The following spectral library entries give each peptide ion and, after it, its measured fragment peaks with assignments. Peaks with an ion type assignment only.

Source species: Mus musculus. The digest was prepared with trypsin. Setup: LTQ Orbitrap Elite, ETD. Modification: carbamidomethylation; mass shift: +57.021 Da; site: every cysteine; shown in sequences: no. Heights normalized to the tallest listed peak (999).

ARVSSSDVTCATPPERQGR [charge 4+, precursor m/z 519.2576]
(159.100 900) "z1+"
(245.171 547) "c2+"
(344.184 528) "z3+"
(344.239 498) "c3+"
(462.745 257) "z8++"
(463.246 279) "z8++ isotope"
(498.263 543) "z9++"
(500.286 371) "z4+"
(605.336 736) "c6+"
(628.802 384) "z11++"
(735.846 723) "z13++"
(788.377 368) "c15++"
(788.884 390) "c15++ isotope"
(819.436 272) "c8+"
(866.406 515) "z16++"
(866.912 610) "z16++ isotope"
(915.930 333) "z17++"
(916.428 522) "z17++ isotope"
(920.482 752) "c9+"
(958.962 999) "c18++"
(996.522 238) "z9+H+"
(1080.514 395) "c10+"
(1151.553 223) "c11+"
Probability: 0.99